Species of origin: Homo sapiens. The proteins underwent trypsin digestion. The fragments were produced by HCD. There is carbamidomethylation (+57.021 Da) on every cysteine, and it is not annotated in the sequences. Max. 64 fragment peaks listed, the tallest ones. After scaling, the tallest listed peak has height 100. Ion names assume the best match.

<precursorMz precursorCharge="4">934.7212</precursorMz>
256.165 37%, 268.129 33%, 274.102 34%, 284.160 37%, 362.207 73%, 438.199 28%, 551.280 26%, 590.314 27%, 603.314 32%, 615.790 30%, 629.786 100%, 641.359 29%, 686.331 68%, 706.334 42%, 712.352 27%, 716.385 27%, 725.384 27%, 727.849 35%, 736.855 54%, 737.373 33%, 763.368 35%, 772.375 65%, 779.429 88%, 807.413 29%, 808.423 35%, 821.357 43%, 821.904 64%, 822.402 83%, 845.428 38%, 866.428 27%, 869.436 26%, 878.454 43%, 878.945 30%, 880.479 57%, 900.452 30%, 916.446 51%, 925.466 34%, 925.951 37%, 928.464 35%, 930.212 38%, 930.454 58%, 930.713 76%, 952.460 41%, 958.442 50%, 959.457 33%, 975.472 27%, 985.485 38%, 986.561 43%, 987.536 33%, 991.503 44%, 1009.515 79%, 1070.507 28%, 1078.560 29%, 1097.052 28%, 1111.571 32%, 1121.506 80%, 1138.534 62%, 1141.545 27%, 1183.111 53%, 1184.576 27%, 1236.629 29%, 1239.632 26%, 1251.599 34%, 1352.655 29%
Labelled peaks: {"779.429": "y7", "880.479": "y8 +T", "1009.515": "y9 +E", "1236.629": "y11 +NL", "1097.052": "y20 2+", "1183.111": "y22 2+ +TA", "1239.632": "y23 2+ +L", "958.442": "b8", "1121.506": "b9 +Y", "629.786": "b10 2+ +H", "686.331": "b11 2+ +L", "736.855": "b12 2+ +T", "772.375": "b13 2+ +A", "821.904": "b14 2+ +V", "878.454": "b15 2+ +I", "985.485": "b17 2+ +VD", "991.503": "y9-H2O", "727.849": "b12-H2O 2+", "763.368": "b13-H2O 2+", "869.436": "b15-H2O 2+", "930.212": "precursor-H2O 4+", "930.454": "precursor-NH3 4+", "274.102": "DTG internal", "362.207": "FTI internal", "822.402": "b14 2+ M+1", "930.713": "precursor-NH3 4+ M+1"}
Peptide call: LDREN[Deamidated]ISEYHLTAVIVDKDTGENLETPSSFTIK 0.90
Modified residues: deamidation on N5
Molecular formula: C163H259N41O59
Monoisotopic mass: 3734.8527 Da
Precursor mass error: +0.8 ppm
Share of listed intensity explained: 53%
From protein: Cadherin-5 (CDH5, P33151)
Taxon: Homo sapiens
Measured neutral mass: 3734.856 Da
Order taken from the database: L1-E8, V16-D17, K18-E22, N23-L24, P27-K33